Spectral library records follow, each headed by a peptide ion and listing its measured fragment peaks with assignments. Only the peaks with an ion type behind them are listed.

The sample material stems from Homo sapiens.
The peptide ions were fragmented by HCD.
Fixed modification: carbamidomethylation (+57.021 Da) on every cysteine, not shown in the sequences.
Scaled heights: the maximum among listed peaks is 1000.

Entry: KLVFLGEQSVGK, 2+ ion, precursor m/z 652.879
120.081	170 immonium F
129.102	1000 y1-H2O
147.113	214 y1
204.134	298 y2
242.186	163 b2
303.202	174 y3
323.243	192 b3-H2O
341.254	175 b3
390.234	143 y4
488.325	76 b4
573.415	80 a5
601.405	186 b5
704.357	553 y7
817.439	376 y8
964.511	655 y9
1063.577	667 y10
1176.664	273 y11
Match confidence: 0.99